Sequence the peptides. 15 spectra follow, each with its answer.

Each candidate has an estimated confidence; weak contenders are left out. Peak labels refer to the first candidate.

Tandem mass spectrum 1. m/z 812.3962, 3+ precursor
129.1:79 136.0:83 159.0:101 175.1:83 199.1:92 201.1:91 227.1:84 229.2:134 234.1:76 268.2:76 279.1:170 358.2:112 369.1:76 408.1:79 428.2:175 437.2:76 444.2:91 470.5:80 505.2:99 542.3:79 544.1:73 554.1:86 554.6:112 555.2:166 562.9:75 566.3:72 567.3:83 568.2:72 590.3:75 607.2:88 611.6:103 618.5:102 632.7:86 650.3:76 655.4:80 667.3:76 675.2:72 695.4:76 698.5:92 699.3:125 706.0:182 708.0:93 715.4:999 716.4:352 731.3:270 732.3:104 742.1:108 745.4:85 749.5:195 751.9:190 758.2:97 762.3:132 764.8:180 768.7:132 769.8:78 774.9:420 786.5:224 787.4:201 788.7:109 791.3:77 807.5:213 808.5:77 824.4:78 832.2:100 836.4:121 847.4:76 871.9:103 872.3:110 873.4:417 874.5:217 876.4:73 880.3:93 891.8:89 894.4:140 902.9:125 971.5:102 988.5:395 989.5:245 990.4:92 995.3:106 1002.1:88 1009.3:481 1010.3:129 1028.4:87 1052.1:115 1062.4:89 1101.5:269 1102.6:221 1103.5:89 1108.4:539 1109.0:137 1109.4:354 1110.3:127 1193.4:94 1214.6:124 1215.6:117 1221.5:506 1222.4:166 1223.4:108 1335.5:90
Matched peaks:
175.1: y1
618.5: y6
715.4: y7
358.2: y7(2+)
786.5: y8
873.4: y9
437.2: y9(2+)
988.5: y10
1214.6: y12
731.3: b6
894.4: b7
1009.3: b8
505.2: b8(2+)
1108.4: b9
1221.5: b10
971.5: y10-17
542.3: y11-18(2+)
655.4: y13-18(2+)
876.4: b7-18
136.0: imm Y
716.4: y7+i
732.3: b6+i
874.5: y9+i
989.5: y10+i
1010.3: b8+i
1215.6: y12+i
1222.4: b10+i
Possible sequences:
  HYDEGEYDVLIIDSAPTGTALR [almost certain, 99%]
Monoisotopic mass: 2434.1652 Da; Error: +0.6 ppm; Explained intensity: 42%; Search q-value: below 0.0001; From protein: arsenite-transporting ATPase (Tery_0013, Q11AD6); Precursor neutral mass: 2434.167 Da

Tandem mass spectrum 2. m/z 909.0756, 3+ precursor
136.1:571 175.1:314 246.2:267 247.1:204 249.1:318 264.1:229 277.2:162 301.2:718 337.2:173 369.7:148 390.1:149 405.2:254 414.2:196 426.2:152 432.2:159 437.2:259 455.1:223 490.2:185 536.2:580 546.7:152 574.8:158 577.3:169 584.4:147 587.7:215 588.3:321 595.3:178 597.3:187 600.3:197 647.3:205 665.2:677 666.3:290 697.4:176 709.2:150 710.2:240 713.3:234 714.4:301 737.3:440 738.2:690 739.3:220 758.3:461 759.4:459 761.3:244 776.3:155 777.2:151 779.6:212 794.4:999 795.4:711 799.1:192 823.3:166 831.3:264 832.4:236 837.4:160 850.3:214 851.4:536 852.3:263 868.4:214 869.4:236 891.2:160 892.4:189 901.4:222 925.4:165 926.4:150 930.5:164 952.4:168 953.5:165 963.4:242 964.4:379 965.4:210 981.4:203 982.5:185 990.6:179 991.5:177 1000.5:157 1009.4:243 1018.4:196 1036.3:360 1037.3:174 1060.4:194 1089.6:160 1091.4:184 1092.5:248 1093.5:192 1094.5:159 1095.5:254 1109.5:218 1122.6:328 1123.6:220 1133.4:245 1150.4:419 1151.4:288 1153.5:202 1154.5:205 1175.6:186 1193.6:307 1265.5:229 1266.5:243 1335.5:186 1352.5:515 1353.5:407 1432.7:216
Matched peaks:
175.1: y1
405.2: y3
536.2: y4
665.2: y5
794.4: y6
1036.3: y8
1150.4: y9
1265.5: y10
1352.5: y11
758.3: y12(2+)
455.1: b3
868.4: b6
981.4: b7
1109.5: b8
1095.5: b17(2+)
776.3: y6-18
1018.4: y8-18
1133.4: y9-17
1335.5: y11-17
737.3: b5-18
738.2: b5-17
850.3: b6-18
963.4: b7-18
964.4: b7-17
1092.5: b8-17
264.1: a2
136.1: imm Y
666.3: y5+i
739.3: b5-17+i
965.4: b7-17+i
1037.3: y8+i
1093.5: b8-17+i
1151.4: y9+i
1353.5: y11+i
Possible sequences:
  QYYYHLLQTYSDNELEEMTER [almost certain, 99%]
Monoisotopic mass: 2724.2014 Da; Error: +1.3 ppm; Explained intensity: 44%; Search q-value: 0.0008; From protein: Protein nucleotidyltransferase YdiU (ydiU, Q115Q9); Precursor neutral mass: 2724.205 Da

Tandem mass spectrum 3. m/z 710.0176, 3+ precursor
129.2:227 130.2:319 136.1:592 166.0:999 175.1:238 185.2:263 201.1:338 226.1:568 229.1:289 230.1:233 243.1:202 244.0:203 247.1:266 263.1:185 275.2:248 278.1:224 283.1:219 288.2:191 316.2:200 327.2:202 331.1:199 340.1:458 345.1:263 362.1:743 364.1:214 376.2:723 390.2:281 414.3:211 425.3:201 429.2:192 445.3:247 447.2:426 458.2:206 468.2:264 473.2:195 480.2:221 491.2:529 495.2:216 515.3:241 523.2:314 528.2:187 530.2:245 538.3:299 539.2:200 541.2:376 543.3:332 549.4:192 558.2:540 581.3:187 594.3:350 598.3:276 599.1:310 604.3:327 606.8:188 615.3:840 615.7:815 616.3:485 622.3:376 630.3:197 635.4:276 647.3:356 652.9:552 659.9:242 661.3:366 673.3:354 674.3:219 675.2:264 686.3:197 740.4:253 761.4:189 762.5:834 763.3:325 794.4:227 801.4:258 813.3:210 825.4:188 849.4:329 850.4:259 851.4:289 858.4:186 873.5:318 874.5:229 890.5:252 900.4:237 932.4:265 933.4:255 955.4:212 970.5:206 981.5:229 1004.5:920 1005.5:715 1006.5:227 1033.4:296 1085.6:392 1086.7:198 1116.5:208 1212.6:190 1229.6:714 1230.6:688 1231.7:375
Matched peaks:
275.2: y2
390.2: y3
491.2: y4
604.3: y5
762.5: y7
890.5: y8
1004.5: y9
1229.6: y11
615.3: y11(2+)
247.1: b2
362.1: b3
622.3: b5
473.2: y4-18
1212.6: y11-17
229.1: b2-18
136.1: imm Y
763.3: y7+i
1005.5: y9+i
1230.6: y11+i
Possible sequences:
  VM[Oxidation]DLFYNPQNQGTITDKK [almost certain, 99%]
Monoisotopic mass: 2127.0307 Da; Error: +0.1 ppm; Explained intensity: 28%; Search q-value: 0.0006; Precursor neutral mass: 2127.031 Da

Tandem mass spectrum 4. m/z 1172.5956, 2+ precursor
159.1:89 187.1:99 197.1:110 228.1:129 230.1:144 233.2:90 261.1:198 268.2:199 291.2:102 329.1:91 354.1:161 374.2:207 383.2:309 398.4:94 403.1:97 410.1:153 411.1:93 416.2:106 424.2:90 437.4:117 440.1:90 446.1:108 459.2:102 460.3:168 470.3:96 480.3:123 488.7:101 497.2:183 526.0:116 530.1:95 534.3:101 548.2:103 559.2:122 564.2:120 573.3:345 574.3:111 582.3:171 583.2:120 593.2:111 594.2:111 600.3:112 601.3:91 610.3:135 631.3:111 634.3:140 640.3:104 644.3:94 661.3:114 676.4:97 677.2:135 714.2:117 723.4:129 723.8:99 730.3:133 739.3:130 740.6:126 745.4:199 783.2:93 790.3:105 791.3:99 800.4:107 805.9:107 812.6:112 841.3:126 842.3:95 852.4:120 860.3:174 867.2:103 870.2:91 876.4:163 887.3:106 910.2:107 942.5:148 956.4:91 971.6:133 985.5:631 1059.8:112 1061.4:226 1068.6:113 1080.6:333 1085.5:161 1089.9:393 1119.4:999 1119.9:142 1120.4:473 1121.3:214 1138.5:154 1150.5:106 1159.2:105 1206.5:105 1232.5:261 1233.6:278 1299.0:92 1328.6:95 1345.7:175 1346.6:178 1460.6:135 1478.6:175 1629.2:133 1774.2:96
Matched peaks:
459.2: y4
573.3: y5
745.4: y7
1119.4: y10
1232.5: y11
1345.7: y12
261.1: b2
1328.6: y12-17
233.2: a2
574.3: y5+i
1346.6: y12+i
Possible sequences:
  LFEPVADNIILPNYGDNSQPK [highly likely, 90%]
Monoisotopic mass: 2343.1747 Da; Error: +0.8 ppm; Explained intensity: 18%; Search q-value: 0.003; From protein: Ribonuclease 3 (rnc, Q113E6); Precursor neutral mass: 2343.177 Da

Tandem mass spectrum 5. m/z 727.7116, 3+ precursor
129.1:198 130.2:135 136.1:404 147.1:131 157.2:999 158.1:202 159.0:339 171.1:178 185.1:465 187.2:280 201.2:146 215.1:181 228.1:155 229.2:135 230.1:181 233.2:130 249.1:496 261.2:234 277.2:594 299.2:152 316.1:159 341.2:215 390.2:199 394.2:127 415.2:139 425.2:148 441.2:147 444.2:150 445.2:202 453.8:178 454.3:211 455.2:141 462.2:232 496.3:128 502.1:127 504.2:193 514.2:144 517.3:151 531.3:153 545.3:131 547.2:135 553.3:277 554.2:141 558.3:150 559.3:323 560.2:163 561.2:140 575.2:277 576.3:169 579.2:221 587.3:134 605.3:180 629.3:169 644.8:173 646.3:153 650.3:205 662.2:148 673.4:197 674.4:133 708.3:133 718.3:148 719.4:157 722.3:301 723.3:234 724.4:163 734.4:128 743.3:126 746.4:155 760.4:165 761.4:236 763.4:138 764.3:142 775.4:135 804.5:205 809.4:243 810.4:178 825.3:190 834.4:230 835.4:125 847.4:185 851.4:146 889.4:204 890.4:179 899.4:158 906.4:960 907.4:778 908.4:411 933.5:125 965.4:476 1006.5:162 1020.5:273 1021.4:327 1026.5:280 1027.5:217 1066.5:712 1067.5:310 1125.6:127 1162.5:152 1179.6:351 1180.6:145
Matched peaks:
147.1: y1
261.2: y2
445.2: y4
559.3: y5
722.3: y6
809.4: y7
906.4: y8
1020.5: y9
185.1: b2
763.4: b7
834.4: b8
129.1: y1-18
889.4: y8-17
157.2: a2
228.1: a3
136.1: imm Y
835.4: b8+i
Possible sequences:
  AIADYTQALTINPSYNLANK [almost certain, 99%]
Monoisotopic mass: 2180.1113 Da; Error: +0.7 ppm; Explained intensity: 25%; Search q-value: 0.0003; From protein: Tetratricopeptide TPR_2 (Tery_3314, Q10ZA6); Precursor neutral mass: 2180.113 Da

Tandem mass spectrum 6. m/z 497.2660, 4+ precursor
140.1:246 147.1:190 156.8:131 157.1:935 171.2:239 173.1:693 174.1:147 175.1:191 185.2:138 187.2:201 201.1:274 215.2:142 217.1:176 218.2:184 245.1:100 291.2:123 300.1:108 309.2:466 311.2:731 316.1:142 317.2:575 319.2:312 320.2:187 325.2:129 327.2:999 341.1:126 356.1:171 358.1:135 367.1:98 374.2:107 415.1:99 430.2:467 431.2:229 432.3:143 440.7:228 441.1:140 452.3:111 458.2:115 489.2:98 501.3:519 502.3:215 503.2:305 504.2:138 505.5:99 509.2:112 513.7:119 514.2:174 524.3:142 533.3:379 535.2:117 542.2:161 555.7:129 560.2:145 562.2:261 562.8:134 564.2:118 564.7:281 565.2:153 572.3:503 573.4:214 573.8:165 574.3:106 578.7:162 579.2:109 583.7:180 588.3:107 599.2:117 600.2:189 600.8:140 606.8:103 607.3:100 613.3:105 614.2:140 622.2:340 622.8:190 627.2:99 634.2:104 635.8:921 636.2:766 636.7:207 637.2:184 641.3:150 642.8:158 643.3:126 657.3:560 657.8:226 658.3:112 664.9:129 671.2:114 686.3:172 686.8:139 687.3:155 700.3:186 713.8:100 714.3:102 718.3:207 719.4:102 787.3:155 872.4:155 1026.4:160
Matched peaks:
175.1: y1
317.2: y3
430.2: y4
501.3: y5
572.3: y6
643.3: y7
700.3: y8
787.3: y9
458.2: y10(2+)
201.1: b2
600.2: b11(2+)
157.1: y1-18
173.1: a2
300.1: b3 or y3-17
502.3: y5+i
573.4: y6+i
Possible sequences:
  SLVSFSEHALQSGAAALAAR [almost certain, 99%]
Monoisotopic mass: 1985.0330 Da; Error: +0.9 ppm; Explained intensity: 25%; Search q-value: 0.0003; From protein: Precorrin-8X methylmutase (Tery_3745, Q10Y76); Precursor neutral mass: 1985.035 Da

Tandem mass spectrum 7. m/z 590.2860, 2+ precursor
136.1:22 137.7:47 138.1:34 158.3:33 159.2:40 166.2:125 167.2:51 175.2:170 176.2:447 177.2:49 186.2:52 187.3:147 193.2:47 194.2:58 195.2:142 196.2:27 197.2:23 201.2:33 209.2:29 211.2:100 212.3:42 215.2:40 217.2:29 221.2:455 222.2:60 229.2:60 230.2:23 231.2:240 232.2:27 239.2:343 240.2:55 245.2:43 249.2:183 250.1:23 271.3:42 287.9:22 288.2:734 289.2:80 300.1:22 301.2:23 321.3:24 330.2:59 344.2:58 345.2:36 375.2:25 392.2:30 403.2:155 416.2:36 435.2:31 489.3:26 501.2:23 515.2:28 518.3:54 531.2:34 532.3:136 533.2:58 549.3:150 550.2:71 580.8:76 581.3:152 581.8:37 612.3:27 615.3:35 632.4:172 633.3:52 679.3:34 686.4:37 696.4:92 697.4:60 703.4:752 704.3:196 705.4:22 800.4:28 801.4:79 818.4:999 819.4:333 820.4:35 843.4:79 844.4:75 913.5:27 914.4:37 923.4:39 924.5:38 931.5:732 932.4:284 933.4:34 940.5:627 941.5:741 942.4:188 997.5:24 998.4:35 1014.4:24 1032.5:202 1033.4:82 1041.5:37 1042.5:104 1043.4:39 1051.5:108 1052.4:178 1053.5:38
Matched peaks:
175.2: y1
288.2: y2
403.2: y3
518.3: y4
632.4: y5
703.4: y6
818.4: y7
931.5: y8
1032.5: y9
249.2: b2
501.2: y4-17
615.3: y5-17
686.4: y6-17
800.4: y7-18
801.4: y7-17
913.5: y8-18
231.2: b2-18
344.2: b3-18
221.2: a2
581.3: parent-18(2+)
633.3: y5+i
704.3: y6+i
819.4: y7+i
932.4: y8+i
1033.4: y9+i
Possible sequences:
  FTLDANDDIR [almost certain, 99%]
Monoisotopic mass: 1178.5568 Da; Error: +0.6 ppm; Explained intensity: 51%; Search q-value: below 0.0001; From protein: Peptidase-like (Tery_1892, Q114C6); Precursor neutral mass: 1178.557 Da

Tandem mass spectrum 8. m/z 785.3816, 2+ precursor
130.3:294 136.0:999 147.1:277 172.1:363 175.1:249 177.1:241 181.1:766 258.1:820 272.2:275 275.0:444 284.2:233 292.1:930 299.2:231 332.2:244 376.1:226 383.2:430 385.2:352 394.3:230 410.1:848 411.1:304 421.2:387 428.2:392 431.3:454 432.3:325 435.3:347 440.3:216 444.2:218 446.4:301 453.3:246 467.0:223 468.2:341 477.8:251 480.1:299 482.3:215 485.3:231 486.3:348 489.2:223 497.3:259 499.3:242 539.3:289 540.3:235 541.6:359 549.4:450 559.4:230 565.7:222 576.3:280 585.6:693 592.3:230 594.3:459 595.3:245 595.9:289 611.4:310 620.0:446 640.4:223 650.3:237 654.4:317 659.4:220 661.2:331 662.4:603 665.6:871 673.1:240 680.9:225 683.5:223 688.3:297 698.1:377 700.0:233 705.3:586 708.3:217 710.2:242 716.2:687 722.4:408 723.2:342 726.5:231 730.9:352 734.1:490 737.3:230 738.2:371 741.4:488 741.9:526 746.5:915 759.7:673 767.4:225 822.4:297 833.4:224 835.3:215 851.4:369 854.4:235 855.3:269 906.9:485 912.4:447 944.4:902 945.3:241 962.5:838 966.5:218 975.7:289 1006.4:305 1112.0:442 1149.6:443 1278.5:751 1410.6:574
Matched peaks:
147.1: y1
431.3: y4
594.3: y5
722.4: y6
851.4: y7
1149.6: y10
1278.5: y11
292.1: b2
421.2: b3
576.3: y5-18
833.4: y7-18
275.0: b2-17
Possible sequences:
  YQEGIQEQYGNLK [almost certain, 99%]
Monoisotopic mass: 1568.7471 Da; Error: +1.0 ppm; Explained intensity: 14%; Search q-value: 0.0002; From protein: Putative signal transduction protein with Nacht domain (Tery_2498, Q111W9); Precursor neutral mass: 1568.749 Da

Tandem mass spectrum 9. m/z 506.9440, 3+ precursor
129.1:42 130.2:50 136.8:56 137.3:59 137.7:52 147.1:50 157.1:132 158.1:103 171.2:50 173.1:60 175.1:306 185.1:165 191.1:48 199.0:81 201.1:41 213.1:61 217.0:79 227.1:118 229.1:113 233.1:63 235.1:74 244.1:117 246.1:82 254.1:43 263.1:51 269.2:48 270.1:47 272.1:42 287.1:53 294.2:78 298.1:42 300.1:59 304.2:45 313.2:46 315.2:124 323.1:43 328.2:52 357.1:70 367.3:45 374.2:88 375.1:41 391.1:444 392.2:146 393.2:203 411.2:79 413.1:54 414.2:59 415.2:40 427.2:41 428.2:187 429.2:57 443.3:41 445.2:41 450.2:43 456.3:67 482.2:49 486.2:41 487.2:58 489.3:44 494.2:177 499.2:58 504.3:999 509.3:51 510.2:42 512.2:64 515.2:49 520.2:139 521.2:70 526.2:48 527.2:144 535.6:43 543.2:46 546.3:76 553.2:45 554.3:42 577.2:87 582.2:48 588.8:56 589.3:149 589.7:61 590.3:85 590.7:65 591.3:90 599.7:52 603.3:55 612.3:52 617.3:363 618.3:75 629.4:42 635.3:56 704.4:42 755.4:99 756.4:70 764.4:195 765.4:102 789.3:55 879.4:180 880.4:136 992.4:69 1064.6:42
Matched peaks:
175.1: y1
304.2: y2
391.1: y3
504.3: y4
617.3: y5
764.4: y6
879.4: y7
992.4: y8
213.1: b2
328.2: b3
456.3: b4
527.2: b5
755.4: b7
157.1: y1-18
287.1: y2-17
486.2: y4-18
185.1: a2
300.1: a3
428.2: a4
392.2: y3+i
618.3: y5+i
765.4: y6+i
Possible sequences:
  VLDQALDFLLSER [almost certain, 99%]
Monoisotopic mass: 1517.8090 Da; Error: +0.8 ppm; Explained intensity: 44%; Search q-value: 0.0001; From protein: ABC-1 (Tery_3296, Q10ZC0); Precursor neutral mass: 1517.810 Da

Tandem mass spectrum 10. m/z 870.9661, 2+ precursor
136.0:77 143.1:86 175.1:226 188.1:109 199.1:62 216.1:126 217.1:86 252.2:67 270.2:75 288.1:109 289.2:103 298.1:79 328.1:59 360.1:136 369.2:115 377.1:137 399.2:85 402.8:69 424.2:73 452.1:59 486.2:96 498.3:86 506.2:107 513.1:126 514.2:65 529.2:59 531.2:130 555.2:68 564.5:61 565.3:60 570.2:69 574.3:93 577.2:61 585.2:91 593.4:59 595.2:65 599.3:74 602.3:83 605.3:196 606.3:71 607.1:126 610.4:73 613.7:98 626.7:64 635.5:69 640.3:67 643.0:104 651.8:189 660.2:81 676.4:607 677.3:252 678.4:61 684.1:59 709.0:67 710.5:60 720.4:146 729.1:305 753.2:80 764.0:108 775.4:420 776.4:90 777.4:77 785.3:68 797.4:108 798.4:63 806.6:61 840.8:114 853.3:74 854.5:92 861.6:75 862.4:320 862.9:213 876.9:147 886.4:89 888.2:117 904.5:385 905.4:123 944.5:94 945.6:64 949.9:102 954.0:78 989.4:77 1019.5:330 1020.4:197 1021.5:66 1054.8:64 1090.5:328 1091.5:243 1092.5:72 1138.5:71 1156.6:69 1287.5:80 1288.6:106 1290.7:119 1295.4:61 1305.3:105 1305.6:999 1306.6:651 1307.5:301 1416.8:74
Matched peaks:
175.1: y1
360.1: y3
944.5: y8
1156.6: y10
498.3: b4
585.2: b5
797.4: b7
399.2: b7(2+)
1138.5: y10-18
798.4: b7+i
945.6: y8+i
Possible sequences:
  RVEISPDVLKEDANR [highly likely, 90%]
Monoisotopic mass: 1739.9166 Da; Error: +0.6 ppm; Explained intensity: 8%; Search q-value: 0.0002; From protein: Nucleoid-associated protein Tery_4027 (Tery_4027, Q10XH9); Precursor neutral mass: 1739.918 Da

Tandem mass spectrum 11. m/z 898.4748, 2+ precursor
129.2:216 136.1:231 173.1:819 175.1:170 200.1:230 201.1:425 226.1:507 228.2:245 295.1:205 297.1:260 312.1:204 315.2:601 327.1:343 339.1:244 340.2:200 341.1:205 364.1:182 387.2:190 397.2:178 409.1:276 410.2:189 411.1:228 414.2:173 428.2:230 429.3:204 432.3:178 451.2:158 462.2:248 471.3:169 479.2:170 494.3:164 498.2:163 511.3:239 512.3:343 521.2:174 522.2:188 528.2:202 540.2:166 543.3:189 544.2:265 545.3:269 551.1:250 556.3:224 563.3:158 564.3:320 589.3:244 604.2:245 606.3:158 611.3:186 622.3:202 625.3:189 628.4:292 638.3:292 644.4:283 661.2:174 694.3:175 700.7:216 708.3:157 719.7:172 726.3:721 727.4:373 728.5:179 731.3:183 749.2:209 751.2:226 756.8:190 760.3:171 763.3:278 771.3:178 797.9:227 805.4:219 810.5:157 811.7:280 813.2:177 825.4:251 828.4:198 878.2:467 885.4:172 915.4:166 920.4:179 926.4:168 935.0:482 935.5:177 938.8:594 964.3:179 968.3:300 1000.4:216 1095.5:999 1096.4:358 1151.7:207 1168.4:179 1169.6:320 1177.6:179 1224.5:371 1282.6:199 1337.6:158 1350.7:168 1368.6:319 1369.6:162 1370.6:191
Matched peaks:
462.2: y4
563.3: y5
726.3: y6
825.4: y7
1168.4: y10
1368.6: y12
201.1: b2
315.2: b3
428.2: b4
628.4: b6
545.3: y5-18
708.3: y6-18
935.5: y8-18
1350.7: y12-18
297.1: b3-18
411.1: b4-17
498.2: b5-17
611.3: b6-17
173.1: a2
136.1: imm Y
727.4: y6+i
1369.6: y12+i
Possible sequences:
  TVNLSLNTQVYTDSLK [almost certain, 99%]
Monoisotopic mass: 1794.9363 Da; Error: -0.7 ppm; Explained intensity: 26%; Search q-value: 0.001; From protein: Precorrin-3 methyltransferase (Tery_4366, Q10WL6); Precursor neutral mass: 1794.935 Da

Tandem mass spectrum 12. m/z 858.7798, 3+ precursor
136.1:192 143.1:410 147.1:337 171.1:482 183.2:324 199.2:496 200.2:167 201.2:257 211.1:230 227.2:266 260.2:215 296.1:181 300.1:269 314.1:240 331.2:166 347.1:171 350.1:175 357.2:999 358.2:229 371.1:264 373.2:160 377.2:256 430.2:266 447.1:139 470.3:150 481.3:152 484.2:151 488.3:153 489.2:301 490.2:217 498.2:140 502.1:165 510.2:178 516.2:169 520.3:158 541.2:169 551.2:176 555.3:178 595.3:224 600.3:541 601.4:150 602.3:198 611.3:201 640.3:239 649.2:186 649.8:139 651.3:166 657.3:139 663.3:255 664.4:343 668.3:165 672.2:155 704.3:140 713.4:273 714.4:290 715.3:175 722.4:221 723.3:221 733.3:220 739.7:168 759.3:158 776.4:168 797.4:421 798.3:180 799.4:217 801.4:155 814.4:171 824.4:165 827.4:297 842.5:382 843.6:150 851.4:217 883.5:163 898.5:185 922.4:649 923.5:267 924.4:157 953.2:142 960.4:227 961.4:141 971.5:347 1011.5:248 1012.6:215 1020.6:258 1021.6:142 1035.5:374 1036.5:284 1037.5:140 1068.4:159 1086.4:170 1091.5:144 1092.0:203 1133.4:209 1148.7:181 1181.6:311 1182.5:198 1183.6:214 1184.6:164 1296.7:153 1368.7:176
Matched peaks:
147.1: y1
260.2: y2
357.2: y3
470.3: y4
883.5: y8
1020.6: y9
1183.6: y10
1296.7: y11
664.4: y17(3+)
171.1: b2
300.1: b3
371.1: b4
484.2: b5
143.1: a2
136.1: imm Y
358.2: y3+i
1021.6: y9+i
1184.6: y10+i
Possible sequences:
  GLEALTC[Carbamidomethyl]DAYLALYHDQGLIPIK [almost certain, 99%]
Monoisotopic mass: 2573.3200 Da; Error: -0.9 ppm; Explained intensity: 22%; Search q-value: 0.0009; From protein: 4-hydroxythreonine-4-phosphate dehydrogenase (pdxA, Q10ZN5); Precursor neutral mass: 2573.318 Da

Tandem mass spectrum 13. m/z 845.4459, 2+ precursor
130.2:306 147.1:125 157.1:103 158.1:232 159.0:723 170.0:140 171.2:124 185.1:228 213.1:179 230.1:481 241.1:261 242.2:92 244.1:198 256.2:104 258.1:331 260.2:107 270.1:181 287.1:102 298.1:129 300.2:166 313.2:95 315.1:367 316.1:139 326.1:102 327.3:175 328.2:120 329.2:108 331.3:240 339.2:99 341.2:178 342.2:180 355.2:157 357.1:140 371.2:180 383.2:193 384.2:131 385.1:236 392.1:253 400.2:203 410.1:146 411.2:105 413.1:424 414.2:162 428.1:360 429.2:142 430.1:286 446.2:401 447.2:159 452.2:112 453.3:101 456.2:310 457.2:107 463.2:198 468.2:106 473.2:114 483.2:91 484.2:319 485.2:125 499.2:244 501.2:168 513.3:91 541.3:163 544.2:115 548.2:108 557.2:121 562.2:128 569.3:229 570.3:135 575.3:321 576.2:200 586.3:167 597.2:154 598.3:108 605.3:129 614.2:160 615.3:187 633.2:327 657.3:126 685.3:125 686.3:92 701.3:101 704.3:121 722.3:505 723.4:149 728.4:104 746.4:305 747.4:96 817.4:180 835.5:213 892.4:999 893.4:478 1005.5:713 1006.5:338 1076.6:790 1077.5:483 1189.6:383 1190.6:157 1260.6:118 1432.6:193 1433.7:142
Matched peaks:
147.1: y1
260.2: y2
331.3: y3
446.2: y4
575.3: y5
722.3: y6
835.5: y7
892.4: y8
1005.5: y9
1076.6: y10
1189.6: y11
1260.6: y12
1432.6: y14
258.1: b2
315.1: b3
430.1: b4
501.2: b5
614.2: b6
685.3: b7
313.2: y3-18
557.2: y5-18
704.3: y6-18
817.4: y7-18
483.2: b5-18
230.1: a2
287.1: a3
473.2: a5
586.3: a6
657.3: a7
447.2: y4+i
723.4: y6+i
893.4: y8+i
1006.5: y9+i
1077.5: y10+i
1190.6: y11+i
1433.7: y14+i
Possible sequences:
  WAGDALAIGLFEDAIK [almost certain, 99%]
Monoisotopic mass: 1688.8774 Da; Error: -0.1 ppm; Explained intensity: 47%; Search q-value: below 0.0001; From protein: Probable cytosol aminopeptidase (pepA, Q11A96); Precursor neutral mass: 1688.877 Da

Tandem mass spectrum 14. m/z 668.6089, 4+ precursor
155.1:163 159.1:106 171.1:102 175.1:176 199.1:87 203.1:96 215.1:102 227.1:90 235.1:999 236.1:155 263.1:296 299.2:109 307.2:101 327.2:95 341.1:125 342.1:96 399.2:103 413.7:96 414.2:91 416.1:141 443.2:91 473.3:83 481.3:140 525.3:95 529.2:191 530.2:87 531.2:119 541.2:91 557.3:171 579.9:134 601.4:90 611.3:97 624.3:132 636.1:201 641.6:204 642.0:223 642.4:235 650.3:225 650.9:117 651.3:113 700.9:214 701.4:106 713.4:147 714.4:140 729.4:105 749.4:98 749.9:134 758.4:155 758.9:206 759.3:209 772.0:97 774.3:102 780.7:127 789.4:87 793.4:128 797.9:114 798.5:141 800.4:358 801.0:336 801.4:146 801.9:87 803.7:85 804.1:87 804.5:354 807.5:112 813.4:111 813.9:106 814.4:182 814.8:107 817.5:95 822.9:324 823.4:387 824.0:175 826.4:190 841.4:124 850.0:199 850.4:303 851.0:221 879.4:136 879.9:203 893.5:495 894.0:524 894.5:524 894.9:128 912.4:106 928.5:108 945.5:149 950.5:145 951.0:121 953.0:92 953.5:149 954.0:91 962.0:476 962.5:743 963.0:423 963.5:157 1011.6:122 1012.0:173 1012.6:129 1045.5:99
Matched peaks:
175.1: y1
541.2: y4
817.5: y6
945.5: y8
772.0: y14(2+)
800.4: y15(2+)
850.4: y16(2+)
894.0: y17(2+)
962.5: y18(2+)
1011.6: y19(2+)
263.1: b2
650.3: b7
749.4: b8
814.4: b17(2+)
235.1: a2
159.1: imm W
Possible sequences:
  DFAGSTAVHSVGGWAALVGAYILRPR [almost certain, 99%]
Monoisotopic mass: 2670.4031 Da; Error: +1.3 ppm; Explained intensity: 26%; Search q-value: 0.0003; From protein: Ammonium transporter (Tery_4477, Q10WB0); Precursor neutral mass: 2670.406 Da

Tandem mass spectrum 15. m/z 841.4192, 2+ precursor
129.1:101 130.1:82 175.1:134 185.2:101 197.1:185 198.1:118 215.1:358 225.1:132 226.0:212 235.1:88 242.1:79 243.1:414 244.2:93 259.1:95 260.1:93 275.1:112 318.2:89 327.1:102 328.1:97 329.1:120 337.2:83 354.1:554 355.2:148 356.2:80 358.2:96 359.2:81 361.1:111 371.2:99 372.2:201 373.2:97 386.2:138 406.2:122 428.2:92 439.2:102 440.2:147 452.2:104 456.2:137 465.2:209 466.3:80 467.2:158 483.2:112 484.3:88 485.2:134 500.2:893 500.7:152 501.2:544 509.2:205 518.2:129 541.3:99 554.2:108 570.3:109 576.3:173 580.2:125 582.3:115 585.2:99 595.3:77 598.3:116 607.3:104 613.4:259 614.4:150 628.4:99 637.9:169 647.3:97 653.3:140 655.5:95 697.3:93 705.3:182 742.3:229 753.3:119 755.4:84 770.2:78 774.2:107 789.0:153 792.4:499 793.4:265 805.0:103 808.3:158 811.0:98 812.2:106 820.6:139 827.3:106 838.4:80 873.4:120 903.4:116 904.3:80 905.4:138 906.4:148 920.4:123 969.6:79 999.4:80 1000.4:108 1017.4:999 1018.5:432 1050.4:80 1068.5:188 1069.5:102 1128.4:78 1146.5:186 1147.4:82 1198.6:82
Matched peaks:
275.1: y2
500.2: y4
613.4: y5
742.3: y6
905.4: y7
1068.5: y8
243.1: b2
372.2: b3
485.2: b4
129.1: y1-18
386.2: y3-17
595.3: y5-18
1050.4: y8-18
225.1: b2-18
354.1: b3-18
467.2: b4-18
215.1: a2
355.2: b3-18+i
Possible sequences:
  ELELEYYELPQQK [almost certain, 99%]
Monoisotopic mass: 1680.8247 Da; Error: -0.5 ppm; Explained intensity: 27%; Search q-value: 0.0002; From protein: Amino acid adenylation domain (Tery_2968, Q110E8); Precursor neutral mass: 1680.824 Da

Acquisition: Species: Trichodesmium erythraeum IMS101. Sample details: strain: IMS101. Cleavage enzyme: trypsin. The peptides were measured on Orbitrap Fusion. The fragment scans are low resolution (about ±0.5 m/z).